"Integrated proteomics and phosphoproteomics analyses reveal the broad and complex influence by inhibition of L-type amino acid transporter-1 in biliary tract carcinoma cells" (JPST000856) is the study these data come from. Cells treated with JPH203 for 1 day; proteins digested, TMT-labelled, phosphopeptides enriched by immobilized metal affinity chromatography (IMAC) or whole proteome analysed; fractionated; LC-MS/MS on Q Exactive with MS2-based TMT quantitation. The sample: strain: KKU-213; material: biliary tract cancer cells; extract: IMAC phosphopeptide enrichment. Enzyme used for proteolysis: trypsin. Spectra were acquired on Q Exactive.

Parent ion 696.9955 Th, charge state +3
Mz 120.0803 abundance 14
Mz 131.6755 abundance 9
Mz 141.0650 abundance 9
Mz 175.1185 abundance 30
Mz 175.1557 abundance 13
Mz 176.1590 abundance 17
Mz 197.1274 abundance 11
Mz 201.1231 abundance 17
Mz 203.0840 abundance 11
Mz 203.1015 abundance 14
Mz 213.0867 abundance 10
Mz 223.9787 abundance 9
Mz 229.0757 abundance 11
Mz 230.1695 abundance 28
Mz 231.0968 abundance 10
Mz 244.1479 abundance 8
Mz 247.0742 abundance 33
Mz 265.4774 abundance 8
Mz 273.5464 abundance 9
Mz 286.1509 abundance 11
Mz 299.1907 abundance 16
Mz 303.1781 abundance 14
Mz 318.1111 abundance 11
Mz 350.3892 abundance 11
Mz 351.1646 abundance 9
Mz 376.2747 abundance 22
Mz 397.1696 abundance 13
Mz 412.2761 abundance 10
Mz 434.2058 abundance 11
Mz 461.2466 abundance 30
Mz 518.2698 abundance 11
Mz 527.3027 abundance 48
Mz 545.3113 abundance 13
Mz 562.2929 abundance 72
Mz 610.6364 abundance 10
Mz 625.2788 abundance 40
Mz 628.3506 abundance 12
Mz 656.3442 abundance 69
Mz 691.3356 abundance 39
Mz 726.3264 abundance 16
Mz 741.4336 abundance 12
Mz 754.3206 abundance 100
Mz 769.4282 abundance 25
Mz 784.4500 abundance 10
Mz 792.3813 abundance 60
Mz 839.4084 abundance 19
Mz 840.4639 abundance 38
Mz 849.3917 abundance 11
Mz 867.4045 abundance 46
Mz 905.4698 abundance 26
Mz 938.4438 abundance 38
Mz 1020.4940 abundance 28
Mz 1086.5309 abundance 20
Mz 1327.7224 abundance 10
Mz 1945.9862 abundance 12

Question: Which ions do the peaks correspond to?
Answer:
m/z 175.1185: y1 +R
m/z 303.1781: y2 +Q
m/z 461.2466: y4 +GT
m/z 562.2929: y5 +T
m/z 691.3356: y6 +E
m/z 792.3813: y7 +T
m/z 905.4698: y8 +L
m/z 1020.4940: y9 +D
m/z 397.1696: b1 +(+229.16)-S(+79.97)
m/z 625.2788: b3 +LD
m/z 754.3206: b4 +E
m/z 867.4045: b5 +I
m/z 938.4438: b6 +A
m/z 286.1509: y2-NH3
m/z 412.2761: b2-H3PO4
m/z 527.3027: b3-H3PO4
m/z 656.3442: b4-H3PO4
m/z 769.4282: b5-H3PO4
m/z 849.3917: b5-H2O
m/z 840.4639: b6-H3PO4
m/z 1086.5309: b8-H3PO4
m/z 726.3264: a4
m/z 839.4084: a5
m/z 203.0840: int. AM
m/z 203.1015: int. TE-CO
m/z 213.0867: int. TE-H2O
m/z 231.0968: int. TE
m/z 247.0742: int. MD
m/z 318.1111: int. AMD
m/z 230.1695: tag ion

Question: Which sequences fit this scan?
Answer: (+229.16)-S(+79.97)LDEIAMDLTETGTQR (firm)

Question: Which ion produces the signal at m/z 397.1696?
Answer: Assignment for m/z 397.1696: b1, i.e. the first residue (S), charge 1+.

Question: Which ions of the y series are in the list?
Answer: y1, y2, y4, y5, y6, y7, y8 and y9.